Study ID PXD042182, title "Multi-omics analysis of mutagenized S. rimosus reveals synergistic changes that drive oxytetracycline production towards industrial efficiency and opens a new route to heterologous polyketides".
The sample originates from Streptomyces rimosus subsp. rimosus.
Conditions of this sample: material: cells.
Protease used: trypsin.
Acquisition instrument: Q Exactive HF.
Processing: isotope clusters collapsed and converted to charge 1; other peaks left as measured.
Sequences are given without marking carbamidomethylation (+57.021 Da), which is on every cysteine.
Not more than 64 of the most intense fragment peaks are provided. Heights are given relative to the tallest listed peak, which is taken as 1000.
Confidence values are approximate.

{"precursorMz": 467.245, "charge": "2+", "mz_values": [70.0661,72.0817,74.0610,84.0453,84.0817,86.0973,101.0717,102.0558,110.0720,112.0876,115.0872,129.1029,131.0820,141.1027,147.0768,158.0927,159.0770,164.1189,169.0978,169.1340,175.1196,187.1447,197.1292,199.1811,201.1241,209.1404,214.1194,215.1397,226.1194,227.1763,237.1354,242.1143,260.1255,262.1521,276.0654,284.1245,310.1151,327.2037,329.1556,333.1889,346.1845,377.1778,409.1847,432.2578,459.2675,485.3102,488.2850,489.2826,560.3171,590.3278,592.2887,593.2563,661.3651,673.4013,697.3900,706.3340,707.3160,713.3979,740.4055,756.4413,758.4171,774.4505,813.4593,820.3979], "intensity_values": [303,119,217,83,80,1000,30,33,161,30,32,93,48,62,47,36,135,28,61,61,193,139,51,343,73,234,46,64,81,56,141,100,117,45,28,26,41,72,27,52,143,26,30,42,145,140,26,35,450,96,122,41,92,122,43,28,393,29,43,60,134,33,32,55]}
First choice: LIDCVASR (confidence 99%)
Formula: C38H68N12O13S
Explained intensity: 36%
Bonds covered: 7 of 7
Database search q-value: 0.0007
Protein match: Cholestanetriol 26-monooxygenase (vdh1, A0ABY3YRP2)
Location: 152-159
Species: Streptomyces rimosus
Interpreted peaks: 175.1196 (y1), 262.1521 (y2), 333.1889 (y3), 432.2578 (y4), 592.2887 (y5), 707.3160 (y6), 820.3979 (y7), 227.1763 (b2), 158.0927 (y1-NH3), 199.1811 (a2), 72.0817 (imm. V), 86.0973 (imm. L/I), 112.0876 (imm. R-NH3)